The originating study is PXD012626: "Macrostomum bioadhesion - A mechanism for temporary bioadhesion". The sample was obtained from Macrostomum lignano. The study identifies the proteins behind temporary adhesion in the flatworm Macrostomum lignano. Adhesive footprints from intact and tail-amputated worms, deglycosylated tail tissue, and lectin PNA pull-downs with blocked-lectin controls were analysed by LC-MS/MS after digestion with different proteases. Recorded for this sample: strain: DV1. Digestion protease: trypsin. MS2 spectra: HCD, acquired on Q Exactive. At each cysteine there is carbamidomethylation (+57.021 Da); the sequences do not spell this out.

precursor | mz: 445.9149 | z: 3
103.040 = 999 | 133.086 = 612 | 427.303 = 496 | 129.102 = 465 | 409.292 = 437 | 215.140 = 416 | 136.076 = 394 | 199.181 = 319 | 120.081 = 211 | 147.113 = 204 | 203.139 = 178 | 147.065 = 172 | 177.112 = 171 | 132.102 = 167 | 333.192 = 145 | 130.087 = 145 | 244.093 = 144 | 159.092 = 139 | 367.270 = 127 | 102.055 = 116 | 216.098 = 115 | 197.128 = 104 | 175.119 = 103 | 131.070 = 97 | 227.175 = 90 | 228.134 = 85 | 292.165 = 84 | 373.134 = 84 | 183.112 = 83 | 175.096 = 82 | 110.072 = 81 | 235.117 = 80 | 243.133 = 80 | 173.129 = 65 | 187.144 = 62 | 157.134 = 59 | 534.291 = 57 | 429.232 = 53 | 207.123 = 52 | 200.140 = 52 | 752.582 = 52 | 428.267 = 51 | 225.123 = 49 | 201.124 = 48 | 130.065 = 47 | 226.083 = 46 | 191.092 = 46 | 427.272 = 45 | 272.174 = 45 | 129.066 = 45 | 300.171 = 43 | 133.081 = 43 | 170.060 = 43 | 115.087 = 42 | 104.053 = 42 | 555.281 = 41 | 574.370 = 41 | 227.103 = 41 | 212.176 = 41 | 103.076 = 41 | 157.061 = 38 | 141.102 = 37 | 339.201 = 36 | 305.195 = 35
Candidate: IINEEYKIWK
Confidence: very likely
PTMs: none
Calculated mass: 1334.7234 Da
Matched intensity: 25%
Bonds covered: 4 of 9
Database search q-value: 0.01
Interpreted peaks: 102.055 imm(E), 129.102 y1-H2O, 130.087 y1-NH3, 136.076 imm(Y), 147.113 y1, 159.092 imm(W), 199.181 a2, 227.175 b2, 333.192 y2, 428.267 y3-H2O, 555.281 y8++, 574.370 y4